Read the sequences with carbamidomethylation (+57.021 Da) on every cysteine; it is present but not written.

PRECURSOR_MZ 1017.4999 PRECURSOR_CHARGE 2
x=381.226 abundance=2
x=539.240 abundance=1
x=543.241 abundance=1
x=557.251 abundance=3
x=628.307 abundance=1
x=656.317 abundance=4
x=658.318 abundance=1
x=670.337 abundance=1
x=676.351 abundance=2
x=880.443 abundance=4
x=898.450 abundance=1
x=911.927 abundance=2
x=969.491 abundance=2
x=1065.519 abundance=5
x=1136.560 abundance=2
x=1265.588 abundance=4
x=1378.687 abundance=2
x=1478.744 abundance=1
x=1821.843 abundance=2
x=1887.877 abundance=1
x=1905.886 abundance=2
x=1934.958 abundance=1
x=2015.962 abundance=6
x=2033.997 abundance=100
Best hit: VINDDVIEAGQGFGTHPHK
Est. probability: 99%
Runners-up: none close
PTMs: none; Formula: C89H136N26O29; Bond coverage: 11 of 18; Neutral mass: 2032.985 Da
Interpreted peaks:
381.226 → y3
539.240 → b5-H2O
557.251 → b5
656.317 → b6
676.351 → y6
880.443 → y8
898.450 → b8
969.491 → b9
1065.519 → y10
1136.560 → y11
1265.588 → y12
1378.687 → y13
1821.843 → y17
1887.877 → b18
1934.958 → y18
2033.997 → precursor

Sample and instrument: Protease for the digest: trypsin. The mass spectrometer used for acquisition was timsTOF Pro.